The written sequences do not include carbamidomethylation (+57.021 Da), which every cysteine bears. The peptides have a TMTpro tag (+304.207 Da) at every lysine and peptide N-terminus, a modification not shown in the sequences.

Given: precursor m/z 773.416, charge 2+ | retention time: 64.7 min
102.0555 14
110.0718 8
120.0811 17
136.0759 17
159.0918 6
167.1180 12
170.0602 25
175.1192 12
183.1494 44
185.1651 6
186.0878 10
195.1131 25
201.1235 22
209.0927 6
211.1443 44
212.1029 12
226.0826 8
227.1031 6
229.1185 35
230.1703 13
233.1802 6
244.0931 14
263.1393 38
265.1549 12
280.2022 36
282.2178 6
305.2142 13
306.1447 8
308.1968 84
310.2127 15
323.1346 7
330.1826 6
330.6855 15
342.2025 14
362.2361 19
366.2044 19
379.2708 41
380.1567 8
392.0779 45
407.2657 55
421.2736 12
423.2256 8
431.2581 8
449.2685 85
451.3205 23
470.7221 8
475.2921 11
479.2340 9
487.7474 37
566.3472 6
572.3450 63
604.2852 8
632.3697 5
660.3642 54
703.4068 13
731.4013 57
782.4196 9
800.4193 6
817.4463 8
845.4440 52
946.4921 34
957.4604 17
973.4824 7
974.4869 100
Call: GSPNANEPPLVF
Confidence in the match: secure
Chemical formula: C64[13C]7H109N15[15N]2O21; Monoisotopic mass: 1544.8159 Da; Bond coverage: 8 of 11; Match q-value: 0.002; Organism: Homo sapiens; Order not fixed by the main ion series: P3-N4, P9-L10, V11-F12
What each peak is:
y2+: 265.15
y4+: 475.29
y5+: 572.35
b1+: 362.24
b2+: 449.27
b4+: 660.36
b5+: 731.40
b6+: 845.44
b7+: 974.49
b2-H2O+: 431.26
b7-NH3+: 957.46
a2+: 421.27
a4+: 632.37
a5+: 703.41
a6+: 817.45
a7+: 946.49
int(PPL): 308.20
int(PLV): 310.21
int(PPLV): 407.27
E immonium: 102.06
F immonium: 120.08
whole tag: 305.21

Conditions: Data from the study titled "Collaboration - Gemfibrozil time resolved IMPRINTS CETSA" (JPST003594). This sample is of Homo sapiens origin. Recorded for this sample: strain: PC3; fraction: 5. Proteins were cut into peptides with trypsin. The instrument in this experiment was Q Exactive; ions were fragmented by HCD.